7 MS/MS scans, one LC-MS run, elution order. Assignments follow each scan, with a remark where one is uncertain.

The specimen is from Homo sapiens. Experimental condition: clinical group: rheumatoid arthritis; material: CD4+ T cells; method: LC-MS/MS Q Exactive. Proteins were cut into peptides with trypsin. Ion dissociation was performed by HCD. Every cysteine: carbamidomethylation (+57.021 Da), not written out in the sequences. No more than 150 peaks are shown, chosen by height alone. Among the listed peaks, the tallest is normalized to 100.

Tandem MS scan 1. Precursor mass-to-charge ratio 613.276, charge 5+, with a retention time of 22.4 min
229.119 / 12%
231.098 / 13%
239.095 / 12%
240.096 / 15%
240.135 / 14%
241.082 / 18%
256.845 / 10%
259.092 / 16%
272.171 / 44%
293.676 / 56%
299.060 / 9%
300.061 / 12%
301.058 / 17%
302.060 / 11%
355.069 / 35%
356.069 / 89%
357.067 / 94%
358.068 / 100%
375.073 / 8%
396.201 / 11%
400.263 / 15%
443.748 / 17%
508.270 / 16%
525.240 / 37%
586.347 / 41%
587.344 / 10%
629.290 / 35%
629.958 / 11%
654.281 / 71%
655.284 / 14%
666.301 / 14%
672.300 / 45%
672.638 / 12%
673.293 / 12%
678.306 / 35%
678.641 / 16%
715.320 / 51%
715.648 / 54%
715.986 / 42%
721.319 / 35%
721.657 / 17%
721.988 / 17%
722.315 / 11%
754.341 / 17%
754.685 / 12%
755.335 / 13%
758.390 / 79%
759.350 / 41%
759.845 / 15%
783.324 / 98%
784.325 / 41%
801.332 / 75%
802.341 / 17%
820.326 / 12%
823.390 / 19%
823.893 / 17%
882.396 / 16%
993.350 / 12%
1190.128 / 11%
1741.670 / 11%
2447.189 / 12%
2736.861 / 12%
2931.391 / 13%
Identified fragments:
783.32: b6-H2O
758.39: y6
801.33: b6
654.28: b5-H2O
293.68: y4++
672.30: b5
272.17: y2
586.35: y4
784.33: b6-H2O 13C
759.35: y12++
525.24: b4-H2O
721.32: y17+++
678.31: y16+++
823.39: y13++
241.08: b2-NH3
802.34: b6 13C
823.89: y13++ 13C
721.66: y17+++ 13C
754.34: y18+++
721.99: y17+++ 13C2
443.75: y7++
508.27: y8++
882.40: b7-H2O
259.09: int EE
678.64: y16+++ 13C
759.85: y12++ 13C
400.26: y3
240.10: b2-H2O
655.28: b5-H2O 13C
231.10: int EE-CO
229.12: int EV
396.20: b3-H2O
Candidates:
- EQREEEVEEEEKEEDEEKGDWKPR isolated at M+1 - probable, 90%
Chemical formula: C126H193N35O54; Measured neutral mass: 3061.344 Da (M+1 peak)

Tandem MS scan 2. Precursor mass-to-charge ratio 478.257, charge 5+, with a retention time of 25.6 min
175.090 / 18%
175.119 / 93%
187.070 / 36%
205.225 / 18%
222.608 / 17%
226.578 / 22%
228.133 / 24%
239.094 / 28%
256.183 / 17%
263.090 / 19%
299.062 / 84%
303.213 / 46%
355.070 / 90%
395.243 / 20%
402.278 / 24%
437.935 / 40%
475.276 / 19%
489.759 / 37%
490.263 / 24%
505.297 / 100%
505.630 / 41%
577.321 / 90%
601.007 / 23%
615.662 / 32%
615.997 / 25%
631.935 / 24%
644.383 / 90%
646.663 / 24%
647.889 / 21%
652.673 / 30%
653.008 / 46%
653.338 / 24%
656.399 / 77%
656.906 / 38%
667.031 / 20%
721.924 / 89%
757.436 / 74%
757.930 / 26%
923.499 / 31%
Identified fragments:
505.30: y14+++
175.12: y1
644.38: y6
577.32: y16+++
721.92: y13++
656.40: y12++
757.44: y14++
303.21: y2
505.63: y14+++ 13C
437.94: y12+++
656.91: y12++ 13C
187.07: int AD
615.66: y17+++
616.00: y17+++ 13C
402.28: y3
647.89: y12-NH3++
395.24: y11+++
Candidates:
- VKADQDSEAMKRLQAAGNAVKR isolated at M+1 - probable, 90%
Chemical formula: C98H172N34O33S; Measured neutral mass: 2386.249 Da (M+1 peak)

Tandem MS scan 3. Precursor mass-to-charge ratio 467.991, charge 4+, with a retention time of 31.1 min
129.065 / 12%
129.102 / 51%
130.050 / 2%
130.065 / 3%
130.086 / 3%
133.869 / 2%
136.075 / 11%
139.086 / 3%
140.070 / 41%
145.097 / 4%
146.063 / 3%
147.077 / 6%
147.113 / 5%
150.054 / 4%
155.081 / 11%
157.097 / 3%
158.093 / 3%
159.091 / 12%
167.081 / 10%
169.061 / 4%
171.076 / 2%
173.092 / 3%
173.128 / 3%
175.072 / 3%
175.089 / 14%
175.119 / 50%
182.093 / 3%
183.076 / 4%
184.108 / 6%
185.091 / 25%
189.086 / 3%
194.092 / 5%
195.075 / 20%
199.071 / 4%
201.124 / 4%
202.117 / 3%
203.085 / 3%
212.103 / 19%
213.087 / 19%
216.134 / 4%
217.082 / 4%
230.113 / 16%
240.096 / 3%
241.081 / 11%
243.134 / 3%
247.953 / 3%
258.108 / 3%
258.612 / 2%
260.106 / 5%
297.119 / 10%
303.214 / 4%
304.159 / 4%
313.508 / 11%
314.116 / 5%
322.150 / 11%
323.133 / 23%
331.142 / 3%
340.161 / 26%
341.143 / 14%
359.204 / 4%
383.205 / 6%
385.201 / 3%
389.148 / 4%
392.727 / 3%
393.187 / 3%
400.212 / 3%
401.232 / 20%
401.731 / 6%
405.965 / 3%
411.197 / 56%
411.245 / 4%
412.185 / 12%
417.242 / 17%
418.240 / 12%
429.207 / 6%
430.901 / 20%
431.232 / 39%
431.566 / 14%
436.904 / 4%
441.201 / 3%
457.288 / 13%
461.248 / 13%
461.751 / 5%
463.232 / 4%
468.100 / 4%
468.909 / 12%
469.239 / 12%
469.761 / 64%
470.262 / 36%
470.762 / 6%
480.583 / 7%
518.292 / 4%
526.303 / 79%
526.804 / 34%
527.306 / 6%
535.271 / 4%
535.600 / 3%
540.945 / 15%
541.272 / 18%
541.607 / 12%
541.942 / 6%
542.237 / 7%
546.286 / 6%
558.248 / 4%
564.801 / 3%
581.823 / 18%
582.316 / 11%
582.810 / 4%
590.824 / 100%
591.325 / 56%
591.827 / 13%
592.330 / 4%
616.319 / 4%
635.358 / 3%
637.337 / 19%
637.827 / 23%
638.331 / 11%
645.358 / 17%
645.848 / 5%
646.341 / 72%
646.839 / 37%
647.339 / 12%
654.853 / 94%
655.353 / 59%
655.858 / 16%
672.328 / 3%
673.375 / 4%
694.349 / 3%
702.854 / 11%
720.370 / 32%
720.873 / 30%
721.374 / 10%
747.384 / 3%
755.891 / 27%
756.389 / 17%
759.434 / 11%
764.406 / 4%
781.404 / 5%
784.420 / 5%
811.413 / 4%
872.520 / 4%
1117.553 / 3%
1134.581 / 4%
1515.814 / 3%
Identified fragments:
590.82: y9++
654.85: y10++
526.30: y8++
646.34: y10-NH3++
469.76: y7++
655.35: y10++ 13C
411.20: b4-H2O
591.33: y9++ 13C
175.12: y1
646.84: y10-NH3++ 13C
470.26: y7++ 13C
526.80: y8++ 13C
720.37: y11++
720.87: y11++ 13C
755.89: y12++
340.16: b3-H2O
401.23: y6++
213.09: b2-NH3
212.10: b2-H2O
581.82: y9-H2O++
756.39: y12++ 13C
417.24: y3
645.36: y5
655.86: y10++ 13C2
230.11: b2
175.09: int AM-CO
341.14: b3-NH3
461.25: y7-NH3++
591.83: y9++ 13C2
412.19: b4-NH3
647.34: y10-NH3++ 13C2
313.51: y7+++
582.32: y9-NH3++
721.37: y11++ 13C2
480.58: y11+++
542.24: b5-H2O
401.73: y6++ 13C
470.76: y7++ 13C2
527.31: y8++ 13C2
546.29: y4
429.21: b4
645.85: y10-H2O++
461.75: y7-NH3++ 13C
784.42: y6-NH3
260.11: int MQ
389.15: int MQE
436.90: y10+++
304.16: y2
592.33: y9++ 13C3
811.41: y13-NH3++
463.23: precursor-H2O++++
258.11: int QE
747.38: y12-NH3++
240.10: int QE-H2O
158.09: y1-NH3
243.13: int EL
202.12: a2
331.14: int QAM
203.09: int AM
Candidates:
- QTQAMQELHRVELER isolated at M+1 - probable, 90%
Chemical formula: C77H130N26O26S; Measured neutral mass: 1867.935 Da (M+1 peak)

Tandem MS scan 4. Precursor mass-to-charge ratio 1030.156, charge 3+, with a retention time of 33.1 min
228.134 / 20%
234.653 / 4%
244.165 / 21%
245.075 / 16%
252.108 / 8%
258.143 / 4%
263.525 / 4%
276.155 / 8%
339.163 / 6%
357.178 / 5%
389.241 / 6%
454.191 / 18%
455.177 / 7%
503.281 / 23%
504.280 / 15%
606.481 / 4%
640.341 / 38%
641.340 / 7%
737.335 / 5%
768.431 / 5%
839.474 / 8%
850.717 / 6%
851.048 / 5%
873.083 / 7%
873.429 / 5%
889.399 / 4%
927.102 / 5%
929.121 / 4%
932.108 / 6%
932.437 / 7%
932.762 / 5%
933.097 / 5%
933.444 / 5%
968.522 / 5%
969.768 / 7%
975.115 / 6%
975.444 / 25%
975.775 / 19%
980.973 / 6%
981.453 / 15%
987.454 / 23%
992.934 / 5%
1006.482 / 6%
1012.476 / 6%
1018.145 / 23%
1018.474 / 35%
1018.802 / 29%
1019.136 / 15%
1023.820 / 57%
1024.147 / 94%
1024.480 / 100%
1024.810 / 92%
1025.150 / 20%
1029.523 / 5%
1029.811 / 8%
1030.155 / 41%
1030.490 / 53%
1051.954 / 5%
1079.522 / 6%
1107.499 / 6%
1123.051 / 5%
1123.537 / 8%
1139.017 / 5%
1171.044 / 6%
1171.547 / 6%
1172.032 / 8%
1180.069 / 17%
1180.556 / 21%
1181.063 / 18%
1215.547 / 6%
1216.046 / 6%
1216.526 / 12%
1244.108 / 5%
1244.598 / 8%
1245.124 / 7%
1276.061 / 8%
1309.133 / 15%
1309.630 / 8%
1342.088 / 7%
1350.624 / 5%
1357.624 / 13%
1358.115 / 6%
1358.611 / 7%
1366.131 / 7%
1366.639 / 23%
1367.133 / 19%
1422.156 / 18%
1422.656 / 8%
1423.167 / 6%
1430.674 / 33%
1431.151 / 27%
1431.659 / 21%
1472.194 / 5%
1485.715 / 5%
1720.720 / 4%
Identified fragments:
1030.49: precursor+++ 13C
1030.16: precursor+++
640.34: y5
1431.15: y23++
503.28: y4
987.45: b16-H2O++
1366.64: y22++
1180.56: y19++
1431.66: y23++ 13C
228.13: b2
1367.13: y22++ 13C
454.19: b4-H2O
1422.16: y23-H2O++
1181.06: y19++ 13C
245.08: int ED
1309.13: y21++
504.28: y4 13C
1357.62: y22-H2O++
1216.53: b20-NH3++
276.16: y2
1309.63: y21++ 13C
839.47: y7
252.11: int HN
1123.54: y18++
1172.03: y19-NH3++
1422.66: y23-H2O++ 13C
1358.61: y22-H2O++ 13C2
455.18: b4-NH3
641.34: y5 13C
1342.09: b22-NH3++
389.24: y3
1358.12: y22-H2O++ 13C
339.16: b3-H2O
1423.17: y23-H2O++ 13C2
1006.48: y16++
968.52: y8
1472.19: y24-NH3++
768.43: y6
1350.62: b22++
1051.95: b17-H2O++
737.34: b12-H2O++
357.18: b3
258.14: y2-H2O
Candidates:
- QVEDEKNSFREQ[Deamidated]LEEEEEAKHNLEK - possible, 50%
- QVEDEKNSFREQLEEEEEAKHNLEK isolated at M+1 - unlikely, 30%
- QVEDEKN[Deamidated]SFREQLEEEEEAKHNLEK - unlikely, 5%
Measured neutral mass: 3087.446 Da

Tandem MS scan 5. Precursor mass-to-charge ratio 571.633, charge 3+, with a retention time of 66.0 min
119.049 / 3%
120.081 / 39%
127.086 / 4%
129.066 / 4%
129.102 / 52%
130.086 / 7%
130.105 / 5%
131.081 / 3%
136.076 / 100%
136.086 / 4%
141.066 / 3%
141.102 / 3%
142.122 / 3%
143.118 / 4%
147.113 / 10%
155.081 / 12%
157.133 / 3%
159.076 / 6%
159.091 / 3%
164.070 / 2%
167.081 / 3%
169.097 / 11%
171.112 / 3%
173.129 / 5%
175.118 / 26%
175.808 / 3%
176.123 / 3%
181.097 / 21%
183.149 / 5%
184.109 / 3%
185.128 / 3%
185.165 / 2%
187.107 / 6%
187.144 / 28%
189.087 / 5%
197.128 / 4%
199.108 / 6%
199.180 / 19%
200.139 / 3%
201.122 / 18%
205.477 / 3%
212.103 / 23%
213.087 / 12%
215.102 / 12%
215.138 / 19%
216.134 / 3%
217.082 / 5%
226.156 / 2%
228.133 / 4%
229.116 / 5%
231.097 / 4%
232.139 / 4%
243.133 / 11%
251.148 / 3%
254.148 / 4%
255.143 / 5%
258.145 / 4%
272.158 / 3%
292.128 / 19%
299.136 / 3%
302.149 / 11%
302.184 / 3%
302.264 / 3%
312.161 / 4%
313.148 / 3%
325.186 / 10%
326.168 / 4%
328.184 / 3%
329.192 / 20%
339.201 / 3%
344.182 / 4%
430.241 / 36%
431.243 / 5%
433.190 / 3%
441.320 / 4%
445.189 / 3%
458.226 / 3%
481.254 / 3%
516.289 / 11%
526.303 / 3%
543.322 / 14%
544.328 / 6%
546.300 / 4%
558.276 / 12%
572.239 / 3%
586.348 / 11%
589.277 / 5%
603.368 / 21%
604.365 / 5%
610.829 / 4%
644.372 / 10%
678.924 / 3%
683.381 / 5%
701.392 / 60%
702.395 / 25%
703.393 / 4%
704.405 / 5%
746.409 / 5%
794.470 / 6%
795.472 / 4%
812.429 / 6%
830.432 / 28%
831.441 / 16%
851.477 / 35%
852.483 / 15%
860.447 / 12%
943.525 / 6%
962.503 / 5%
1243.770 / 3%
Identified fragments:
701.39: y7
430.24: y4
830.43: y8
175.12: y1
702.40: y7 13C
329.19: y3
831.44: y8 13C
543.32: y5
558.28: b5
215.10: b2
325.19: int PNL
644.37: y6
812.43: y8-H2O
544.33: y5 13C
187.11: a2
943.53: y9
255.14: y2-NH3
431.24: y4 13C
683.38: y7-H2O
703.39: y7 13C2
254.15: int GTL-H2O
344.18: int IET
326.17: int IET-H2O
328.18: b3
313.15: int TPN
176.12: y1 13C
526.30: y5-NH3
272.16: int GTL
Candidates:
- VDIETPNLEGTLTGPR isolated at M+1 - probable, 90%
Chemical formula: C73H122N20O27; Measured neutral mass: 1711.877 Da (M+1 peak)

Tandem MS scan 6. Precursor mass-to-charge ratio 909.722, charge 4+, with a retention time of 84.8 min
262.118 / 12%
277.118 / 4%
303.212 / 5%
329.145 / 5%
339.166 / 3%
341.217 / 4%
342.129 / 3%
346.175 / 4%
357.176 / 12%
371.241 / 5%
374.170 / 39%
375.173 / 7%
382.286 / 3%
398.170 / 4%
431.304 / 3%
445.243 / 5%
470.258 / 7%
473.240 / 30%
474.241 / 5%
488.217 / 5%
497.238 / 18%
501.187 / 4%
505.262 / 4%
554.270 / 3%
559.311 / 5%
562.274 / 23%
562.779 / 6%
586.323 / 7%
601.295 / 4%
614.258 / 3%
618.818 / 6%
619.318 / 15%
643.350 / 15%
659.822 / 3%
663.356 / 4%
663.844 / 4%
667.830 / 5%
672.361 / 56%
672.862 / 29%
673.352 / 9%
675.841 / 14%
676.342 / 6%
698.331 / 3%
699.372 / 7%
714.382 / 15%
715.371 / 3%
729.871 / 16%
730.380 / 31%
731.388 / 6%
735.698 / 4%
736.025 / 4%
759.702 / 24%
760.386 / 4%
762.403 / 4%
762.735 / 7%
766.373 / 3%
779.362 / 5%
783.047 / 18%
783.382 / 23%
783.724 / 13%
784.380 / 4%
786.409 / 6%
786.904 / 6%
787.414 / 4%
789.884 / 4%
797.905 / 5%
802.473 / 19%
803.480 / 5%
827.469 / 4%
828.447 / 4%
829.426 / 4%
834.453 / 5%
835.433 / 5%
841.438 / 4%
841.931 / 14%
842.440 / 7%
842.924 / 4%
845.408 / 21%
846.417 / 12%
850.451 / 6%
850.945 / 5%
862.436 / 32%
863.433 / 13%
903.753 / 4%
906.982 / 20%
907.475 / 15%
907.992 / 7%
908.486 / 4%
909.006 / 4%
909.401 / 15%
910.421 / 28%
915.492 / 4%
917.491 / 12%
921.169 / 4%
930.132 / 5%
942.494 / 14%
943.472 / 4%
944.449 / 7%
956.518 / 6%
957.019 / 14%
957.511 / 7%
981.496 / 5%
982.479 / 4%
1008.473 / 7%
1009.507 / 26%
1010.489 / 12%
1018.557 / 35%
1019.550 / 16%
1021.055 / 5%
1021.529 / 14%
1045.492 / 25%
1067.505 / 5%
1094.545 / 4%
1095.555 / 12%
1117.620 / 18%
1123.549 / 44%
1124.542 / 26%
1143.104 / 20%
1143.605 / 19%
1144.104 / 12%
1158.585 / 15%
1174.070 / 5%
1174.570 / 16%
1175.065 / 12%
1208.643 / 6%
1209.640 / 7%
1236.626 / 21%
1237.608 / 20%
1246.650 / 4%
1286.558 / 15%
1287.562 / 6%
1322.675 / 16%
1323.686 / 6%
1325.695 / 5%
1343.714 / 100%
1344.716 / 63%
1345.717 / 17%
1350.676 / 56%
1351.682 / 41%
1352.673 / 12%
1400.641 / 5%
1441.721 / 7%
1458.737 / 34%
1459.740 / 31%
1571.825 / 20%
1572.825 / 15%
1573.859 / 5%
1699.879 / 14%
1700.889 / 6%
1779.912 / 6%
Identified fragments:
1343.71: y11
1344.72: y11 13C
672.36: y11++
1350.68: b12
1123.55: b10
1351.68: b12 13C
374.17: int PFE
1018.56: y8
1458.74: y12
862.44: b8
1459.74: y12 13C
473.24: int PFEV
672.86: y11++ 13C
1009.51: b9
562.27: b10++
1236.63: b11
845.41: b8-NH3
906.98: y15++
1571.83: y13
1143.10: y19++
1143.61: y19++ 13C
802.47: y6
1117.62: y9
1345.72: y11 13C2
1322.68: a12
729.87: y12++
619.32: b11++ 13C
1572.83: y13 13C
714.38: int PFEVLQ
957.02: y16++ 13C
1699.88: y14
675.84: b12++
841.93: y14-NH3++
863.43: b8 13C
1095.56: a10
1144.10: y19++ 13C2
357.18: int QID
846.42: b8-NH3 13C
917.49: y7
262.12: int FN
1209.64: a11 13C
842.44: y14-NH3++ 13C
470.26: int EVLQ
375.17: int PFE 13C
762.74: y19+++ 13C
699.37: b7
586.32: int PFEVL
1441.72: y12-NH3
1700.89: y14 13C
786.90: y13++ 13C
562.78: b10++ 13C
676.34: b12++ 13C
618.82: b11++
956.52: y16++
786.41: y13++
1323.69: a12 13C
1208.64: a11
850.45: y14++
371.24: b3
303.21: y2
803.48: y6 13C
329.15: int PGSS
1325.70: y11-H2O
797.91: b14++
850.95: y14++ 13C
1021.06: y17++
474.24: int PFEV 13C
559.31: y9++
277.12: int FE
1246.65: y10
841.44: y14-H2O++
762.40: y19+++
663.84: y11-NH3++
341.22: int VLQ
398.17: int SYF
505.26: b9++
663.36: y11-H2O++
715.37: b13-H2O++
431.30: y3
342.13: int DPE
Candidates:
- LTRPGSSYFNLNPFEVLQIDPEVTDEEIKKR isolated at M+1 - probable, 90%
Chemical formula: C163H256N42O52; Measured neutral mass: 3634.859 Da (M+1 peak)

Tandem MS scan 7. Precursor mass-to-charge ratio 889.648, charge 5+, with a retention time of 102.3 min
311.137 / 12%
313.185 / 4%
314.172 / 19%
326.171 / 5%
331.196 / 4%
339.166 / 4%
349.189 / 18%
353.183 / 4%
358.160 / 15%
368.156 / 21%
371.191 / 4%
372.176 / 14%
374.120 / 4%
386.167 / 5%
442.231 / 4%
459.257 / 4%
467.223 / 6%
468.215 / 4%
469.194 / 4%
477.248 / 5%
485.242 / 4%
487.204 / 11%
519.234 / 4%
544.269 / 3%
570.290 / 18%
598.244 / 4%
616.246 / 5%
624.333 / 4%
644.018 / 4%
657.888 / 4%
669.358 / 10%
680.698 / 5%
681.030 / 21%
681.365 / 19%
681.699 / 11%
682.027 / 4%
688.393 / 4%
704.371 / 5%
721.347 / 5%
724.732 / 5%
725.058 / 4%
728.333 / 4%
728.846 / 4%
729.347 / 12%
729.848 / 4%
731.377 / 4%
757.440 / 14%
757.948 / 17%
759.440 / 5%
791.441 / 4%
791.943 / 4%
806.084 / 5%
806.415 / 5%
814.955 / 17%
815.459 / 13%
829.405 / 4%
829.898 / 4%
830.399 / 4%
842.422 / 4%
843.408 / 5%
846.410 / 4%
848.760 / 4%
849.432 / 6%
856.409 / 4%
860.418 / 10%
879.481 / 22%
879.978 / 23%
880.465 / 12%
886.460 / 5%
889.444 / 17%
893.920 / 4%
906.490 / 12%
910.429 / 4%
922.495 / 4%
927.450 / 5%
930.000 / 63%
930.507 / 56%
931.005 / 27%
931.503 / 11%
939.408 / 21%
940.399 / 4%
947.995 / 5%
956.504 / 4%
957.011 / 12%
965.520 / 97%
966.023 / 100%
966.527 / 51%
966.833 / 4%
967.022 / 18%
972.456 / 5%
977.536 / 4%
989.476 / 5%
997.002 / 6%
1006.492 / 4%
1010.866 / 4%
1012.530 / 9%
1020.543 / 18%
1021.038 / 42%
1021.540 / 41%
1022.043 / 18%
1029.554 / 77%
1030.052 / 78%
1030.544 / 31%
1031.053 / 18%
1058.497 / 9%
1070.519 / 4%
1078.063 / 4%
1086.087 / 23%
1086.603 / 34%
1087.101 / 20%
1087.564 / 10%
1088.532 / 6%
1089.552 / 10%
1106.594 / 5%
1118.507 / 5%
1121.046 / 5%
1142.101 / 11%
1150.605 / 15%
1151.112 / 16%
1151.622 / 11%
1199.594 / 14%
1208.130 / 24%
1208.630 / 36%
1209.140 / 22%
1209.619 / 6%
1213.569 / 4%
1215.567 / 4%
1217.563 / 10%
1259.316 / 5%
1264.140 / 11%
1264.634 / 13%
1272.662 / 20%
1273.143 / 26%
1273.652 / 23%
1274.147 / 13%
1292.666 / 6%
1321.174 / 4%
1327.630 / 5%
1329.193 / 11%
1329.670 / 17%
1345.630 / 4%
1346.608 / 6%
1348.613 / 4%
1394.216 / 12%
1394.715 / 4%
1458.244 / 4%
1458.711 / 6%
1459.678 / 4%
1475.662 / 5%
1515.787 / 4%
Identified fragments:
966.02: y17++ 13C
965.52: y17++
1030.05: y18++ 13C
1029.55: y18++
930.00: y16++
930.51: y16++ 13C
966.53: y17++ 13C2
1021.04: y18-NH3++
1021.54: y18-NH3++ 13C
1208.63: y21++ 13C
931.01: y16++ 13C2
1208.13: y21++
879.98: y15++ 13C
1086.09: y19++
1209.14: y21++ 13C2
879.48: y15++
368.16: int EQQ-H2O
1272.66: y22++
314.17: b3
1022.04: y18-NH3++ 13C2
570.29: b5
1020.54: y18-H2O++
967.02: y17++ 13C3
349.19: y3
757.95: y13++ 13C
889.44: precursor^5
814.96: y14++
1151.11: y20++ 13C
1150.61: y20++
358.16: int VEE
1199.59: y21-NH3++
757.44: y13++
372.18: int LEE
815.46: y14++ 13C
1264.63: y22-NH3++ 13C
957.01: y17-NH3++
1142.10: y20-NH3++
1151.62: y20++ 13C2
931.50: y16++ 13C3
487.20: int ELED
1329.19: y23++
1264.14: y22-NH3++
669.36: b6
1058.50: b9
477.25: y4
886.46: y23+++
927.45: b8
704.37: y6
386.17: int EQQ
1006.49: b17-NH3++
442.23: b4
848.76: y22+++
956.50: y17-H2O++
644.02: y17+++
374.12: int EDE
1458.24: y25++
353.18: int LEQ-H2O
893.92: b15++
313.19: int LQA
910.43: b8-NH3
371.19: int LEQ
829.41: b14++
657.89: y11++
Candidates:
- ALEQQVEEMKTQLEELEDELQATEDAKLRLEVNLQAMK isolated at M+1 - probable, 85%
- ALEQQVEEMKTQ[Deamidated]LEELEDELQATEDAKLRLEVNLQAMK - unlikely, 5%
Chemical formula: C188H316N50O69S2; Measured neutral mass: 4443.204 Da (M+1 peak)